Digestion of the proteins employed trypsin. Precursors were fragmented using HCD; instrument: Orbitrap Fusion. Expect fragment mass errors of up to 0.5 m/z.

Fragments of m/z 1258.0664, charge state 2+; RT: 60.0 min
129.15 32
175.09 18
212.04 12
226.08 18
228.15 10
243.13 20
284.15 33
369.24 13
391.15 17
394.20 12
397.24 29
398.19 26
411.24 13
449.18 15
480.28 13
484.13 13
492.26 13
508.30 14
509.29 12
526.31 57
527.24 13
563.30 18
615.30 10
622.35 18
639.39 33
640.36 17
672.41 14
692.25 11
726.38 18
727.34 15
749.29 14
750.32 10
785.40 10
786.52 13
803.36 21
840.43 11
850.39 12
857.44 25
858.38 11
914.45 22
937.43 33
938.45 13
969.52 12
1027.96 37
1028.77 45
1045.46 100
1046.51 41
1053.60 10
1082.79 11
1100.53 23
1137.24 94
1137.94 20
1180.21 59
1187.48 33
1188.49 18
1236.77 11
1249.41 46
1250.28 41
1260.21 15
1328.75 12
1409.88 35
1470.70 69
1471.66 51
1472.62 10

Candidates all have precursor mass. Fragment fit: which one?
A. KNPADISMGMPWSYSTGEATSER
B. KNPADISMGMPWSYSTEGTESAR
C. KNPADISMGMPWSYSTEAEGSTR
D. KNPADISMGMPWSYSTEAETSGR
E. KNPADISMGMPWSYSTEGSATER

Which one? A, KNPADISMGMPWSYSTGEATSER. Totals of matched b and y ions: 21 for A, 19 for B, 18 for C, 18 for D and 19 for E.

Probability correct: 0.99
Ion assignments: y1 (175.09), b2-NH3 (226.08), b2 (243.13), y3 (391.15), b4-NH3 (394.20), b4 (411.24), y4 (492.26), b5-H2O (508.30), b5 (526.31), b5 13C (527.24), y5 (563.30), b6-NH3 (622.35), b6 (639.39), b6 13C (640.36), y6 (692.25), b7 (726.38), y7 (749.29), b8-NH3 (840.43), y8 (850.39), b8 (857.44), b8 13C (858.38), b9 (914.45), y9 (937.43), y9 13C (938.45), b10 (1045.46), b10 13C (1046.51), y10 (1100.53), y21++ (1137.24), y11 (1187.48), y11 13C (1188.49), precursor-H2O++ (1249.41), b12 (1328.75), y13 (1470.70), y13 13C (1471.66)